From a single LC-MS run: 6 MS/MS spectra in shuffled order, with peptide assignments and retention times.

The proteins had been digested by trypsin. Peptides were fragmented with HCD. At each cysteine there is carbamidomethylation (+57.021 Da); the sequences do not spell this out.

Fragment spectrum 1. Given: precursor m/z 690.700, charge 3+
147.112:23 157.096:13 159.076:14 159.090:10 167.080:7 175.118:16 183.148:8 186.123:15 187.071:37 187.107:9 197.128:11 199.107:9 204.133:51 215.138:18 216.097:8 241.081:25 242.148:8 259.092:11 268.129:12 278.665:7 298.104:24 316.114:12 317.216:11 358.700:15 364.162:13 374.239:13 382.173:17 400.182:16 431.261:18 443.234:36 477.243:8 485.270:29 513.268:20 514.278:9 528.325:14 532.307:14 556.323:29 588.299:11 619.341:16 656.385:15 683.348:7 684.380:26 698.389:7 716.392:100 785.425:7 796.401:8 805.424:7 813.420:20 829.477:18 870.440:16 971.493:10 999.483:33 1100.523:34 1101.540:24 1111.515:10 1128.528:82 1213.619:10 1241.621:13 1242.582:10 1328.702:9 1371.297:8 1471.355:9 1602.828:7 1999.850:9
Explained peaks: y1 at 147.112 | y2 at 204.133 | y3 at 317.216 | y4 at 374.239 | y5 at 431.261 | y6 at 532.307 | y7 at 619.341 | y8 at 716.392 | y8^2 at 358.700 | y9 at 829.477 | b4 at 443.234 | b5 at 556.323 | b5^2 at 278.665 | b6 at 684.380 | b7 at 813.420 | b8 at 870.440 | b9 at 999.483 | b10 at 1128.528 | b11 at 1241.621 | y2-H2O at 186.123 | y2-NH3 at 187.107 | y8-H2O at 698.389 | y16-H2O^2 at 805.424 | b7-NH3 at 796.401 | a5 at 528.325 | a6 at 656.385 | a7 at 785.425 | a9 at 971.493 | a11 at 1213.619 | int(AS) at 159.076 | int(EG) at 187.071 | int(SQ) at 216.097 | int(EE-H2O) at 241.081 | int(QL) at 242.148 | int(EE) at 259.092 | int(EGE-H2O) at 298.104 | int(EGE) at 316.114 | int(PSTGG) at 400.182 | int(PSTGGI) at 513.268
Ranked matches:
* RASQLQEGEEILPSTGGIGK - 99%
Retention time: 36.8 min

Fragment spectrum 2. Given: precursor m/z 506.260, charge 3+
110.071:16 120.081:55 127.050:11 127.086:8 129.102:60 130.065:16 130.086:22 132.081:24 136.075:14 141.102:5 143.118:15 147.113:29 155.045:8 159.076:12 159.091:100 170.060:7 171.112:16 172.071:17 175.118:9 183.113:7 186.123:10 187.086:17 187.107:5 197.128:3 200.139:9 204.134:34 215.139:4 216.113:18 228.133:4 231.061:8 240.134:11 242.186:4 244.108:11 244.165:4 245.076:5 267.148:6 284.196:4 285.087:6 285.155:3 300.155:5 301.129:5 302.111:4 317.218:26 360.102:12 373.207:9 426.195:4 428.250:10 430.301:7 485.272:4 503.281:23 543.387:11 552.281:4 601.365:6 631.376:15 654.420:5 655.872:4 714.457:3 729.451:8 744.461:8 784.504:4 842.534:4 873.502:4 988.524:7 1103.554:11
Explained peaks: y1 at 147.113 | y2 at 204.134 | y3 at 317.218 | y5 at 503.281 | y6 at 631.376 | y7 at 744.461 | y8 at 873.502 | y9 at 988.524 | y10 at 1103.554 | y10^2 at 552.281 | b2 at 171.112 | b3 at 228.133 | y1-H2O at 129.102 | y1-NH3 at 130.086 | y2-H2O at 186.123 | y2-NH3 at 187.107 | y4-H2O at 428.250 | y5-H2O at 485.272 | a2 at 143.118 | a3 at 200.139 | int(GW-CO) at 216.113 | int(DD) at 231.061 | int(IK) at 242.186 | int(GW) at 244.108 | int(DE) at 245.076 | int(GEL) at 300.155 | int(GGW) at 301.129 | int(WD) at 302.111 | int(DDE) at 360.102 | immonium W at 159.091
Ranked matches:
* LGGWDDEIKGELGK - 99%
Retention time: 42.9 min

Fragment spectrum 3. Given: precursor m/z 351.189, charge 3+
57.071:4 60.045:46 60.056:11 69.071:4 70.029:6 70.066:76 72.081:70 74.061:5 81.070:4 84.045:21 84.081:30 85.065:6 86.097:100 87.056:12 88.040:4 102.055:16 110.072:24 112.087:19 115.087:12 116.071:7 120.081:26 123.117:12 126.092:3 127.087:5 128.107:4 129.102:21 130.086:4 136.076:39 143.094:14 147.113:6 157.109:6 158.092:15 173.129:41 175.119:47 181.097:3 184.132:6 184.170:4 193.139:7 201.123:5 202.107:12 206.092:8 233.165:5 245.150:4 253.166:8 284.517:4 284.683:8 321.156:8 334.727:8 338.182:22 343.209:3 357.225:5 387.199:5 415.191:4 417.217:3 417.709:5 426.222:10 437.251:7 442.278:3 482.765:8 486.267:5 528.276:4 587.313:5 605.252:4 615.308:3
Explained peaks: y1 at 175.119 | y2 at 338.182 | y3 at 437.251 | y6^2 at 426.222 | y7^2 at 482.765 | b2 at 201.123 | b3 at 357.225 | b4 at 486.267 | b5 at 615.308 | y1-H2O at 157.109 | y1-NH3 at 158.092 | y2-NH3 at 321.156 | y6-H2O^2 at 417.217 | y6-NH3^2 at 417.709 | a1 at 60.045 | a2 at 173.129 | a5 at 587.313 | int(REE) at 415.191 | int(LREE) at 528.276 | immonium V at 72.081 | immonium E-H2O at 84.045 | immonium L/I at 86.097 | immonium E at 102.055 | immonium R-NH3 at 112.087 | immonium Y at 136.076
Ranked matches:
* SLREEVYR - 99%
Retention time: 17.8 min

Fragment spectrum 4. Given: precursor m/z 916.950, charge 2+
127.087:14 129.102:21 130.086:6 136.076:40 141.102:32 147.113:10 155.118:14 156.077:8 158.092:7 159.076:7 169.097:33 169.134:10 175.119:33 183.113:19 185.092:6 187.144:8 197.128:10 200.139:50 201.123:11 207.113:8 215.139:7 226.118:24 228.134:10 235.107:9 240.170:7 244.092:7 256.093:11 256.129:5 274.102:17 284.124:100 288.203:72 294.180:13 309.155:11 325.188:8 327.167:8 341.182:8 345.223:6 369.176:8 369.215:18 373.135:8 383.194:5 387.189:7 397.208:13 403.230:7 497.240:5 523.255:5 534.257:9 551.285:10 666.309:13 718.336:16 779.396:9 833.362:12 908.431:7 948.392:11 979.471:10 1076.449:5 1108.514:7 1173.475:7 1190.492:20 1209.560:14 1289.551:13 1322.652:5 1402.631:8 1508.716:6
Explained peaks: y1 at 147.113 | y2 at 294.180 | y4 at 551.285 | y5 at 666.309 | y6 at 779.396 | y7 at 908.431 | y8 at 979.471 | y9 at 1108.514 | y10 at 1209.560 | y11 at 1322.652 | y13 at 1508.716 | b2 at 228.134 | b3 at 325.188 | y1-H2O at 129.102 | y1-NH3 at 130.086 | y4-NH3 at 534.257 | a2 at 200.139 | int(PAD) at 284.124 | int(DQE) at 373.135 | int(LPAD) at 397.208
Ranked matches:
* NLPADITEAEIDQEFK - 99%
Retention time: 58.6 min

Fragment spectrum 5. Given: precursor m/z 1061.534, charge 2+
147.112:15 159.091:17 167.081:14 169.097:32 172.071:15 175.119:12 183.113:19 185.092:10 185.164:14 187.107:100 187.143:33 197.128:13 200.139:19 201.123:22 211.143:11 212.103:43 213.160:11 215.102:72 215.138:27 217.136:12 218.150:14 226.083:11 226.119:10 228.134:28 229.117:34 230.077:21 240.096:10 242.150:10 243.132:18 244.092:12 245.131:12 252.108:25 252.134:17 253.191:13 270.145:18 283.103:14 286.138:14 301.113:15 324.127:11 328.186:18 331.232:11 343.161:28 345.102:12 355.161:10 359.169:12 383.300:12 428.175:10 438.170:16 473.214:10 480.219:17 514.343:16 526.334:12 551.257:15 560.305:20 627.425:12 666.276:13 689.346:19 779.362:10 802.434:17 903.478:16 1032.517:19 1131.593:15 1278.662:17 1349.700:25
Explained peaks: y1 at 147.112 | y2 at 218.150 | y3 at 331.232 | y5 at 560.305 | y6 at 689.346 | y7 at 802.434 | y8 at 903.478 | y9 at 1032.517 | y10 at 1131.593 | y11 at 1278.662 | y12 at 1349.700 | b2 at 215.102 | b3 at 328.186 | y2-H2O at 200.139 | y2-NH3 at 201.123 | a2 at 187.107 | int(LDG) at 286.138 | int(NDL) at 343.161
Ranked matches:
* DVLDGSSVAFVETLENDLAK - 99%
Retention time: 74.7 min

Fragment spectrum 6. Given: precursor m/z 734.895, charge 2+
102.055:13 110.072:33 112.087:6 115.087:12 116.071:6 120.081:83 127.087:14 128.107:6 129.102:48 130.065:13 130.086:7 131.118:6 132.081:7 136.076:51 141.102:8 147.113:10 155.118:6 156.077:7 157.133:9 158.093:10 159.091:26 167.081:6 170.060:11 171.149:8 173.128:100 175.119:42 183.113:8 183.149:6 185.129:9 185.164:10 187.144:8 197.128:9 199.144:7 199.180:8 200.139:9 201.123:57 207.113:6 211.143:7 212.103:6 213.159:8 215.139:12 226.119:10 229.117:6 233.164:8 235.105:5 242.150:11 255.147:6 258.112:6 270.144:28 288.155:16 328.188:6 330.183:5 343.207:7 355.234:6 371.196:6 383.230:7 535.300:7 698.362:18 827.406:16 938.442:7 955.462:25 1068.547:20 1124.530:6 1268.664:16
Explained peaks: y1 at 175.119 | y4 at 535.300 | y5 at 698.362 | y6 at 827.406 | y7 at 955.462 | y8 at 1068.547 | y10 at 1268.664 | b2 at 201.123 | b3 at 288.155 | y1-NH3 at 158.093 | y7-NH3 at 938.442 | b2-H2O at 183.113 | b3-H2O at 270.144 | b4-H2O at 383.230 | a2 at 173.128 | int(LQ) at 242.150 | int(LLQ) at 355.234 | immonium E at 102.055 | immonium R-NH3 at 112.087 | immonium F at 120.081 | immonium Y at 136.076
Ranked matches:
* TVSLLQEYFNVR - 99%
Retention time: 63.9 min